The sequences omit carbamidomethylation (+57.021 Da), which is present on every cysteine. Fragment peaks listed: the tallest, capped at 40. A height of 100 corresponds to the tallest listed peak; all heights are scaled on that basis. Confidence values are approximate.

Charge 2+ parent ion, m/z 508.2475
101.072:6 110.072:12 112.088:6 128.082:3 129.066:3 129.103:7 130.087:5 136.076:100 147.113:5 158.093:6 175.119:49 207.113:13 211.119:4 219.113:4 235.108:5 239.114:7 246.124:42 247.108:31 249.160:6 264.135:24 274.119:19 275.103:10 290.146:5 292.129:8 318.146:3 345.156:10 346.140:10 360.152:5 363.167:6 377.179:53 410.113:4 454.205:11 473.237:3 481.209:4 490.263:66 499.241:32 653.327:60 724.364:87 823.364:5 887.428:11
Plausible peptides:
#1 QYAYLSDR (confidence 99%)
PTMs: none | Formula: C45H66N12O15 | Mass error: +3.3 ppm | Bonds covered: 7 of 7 | Protein: Transcriptional regulator Kaiso (ZBTB33, Q86T24) | Protein positions: 596-603 | Order not fixed by the main ion series: none
Fragment ions: 175.119 (y1), 290.146 (y2), 377.179 (y3), 490.263 (y4), 653.327 (y5), 724.364 (y6), 887.428 (y7), 292.129 (b2), 363.167 (b3), 158.093 (y1-NH3), 360.152 (y3-NH3), 473.237 (y4-NH3), 274.119 (b2-H2O), 275.103 (b2-NH3), 345.156 (b3-H2O), 346.140 (b3-NH3), 823.364 (b7-H2O), 101.072 (a1), 264.135 (a2), 499.241 (prec-H2O++), 207.113 (YA-CO internal), 235.108 (YA internal), 112.088 (imm. R-NH3), 136.076 (imm. Y)

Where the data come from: The sample material stems from Homo sapiens. Sample details: strain: U2OS; material: cells; method: Q Exactive HF; fraction: F1. Cleavage enzyme: trypsin. Ion dissociation was performed by HCD.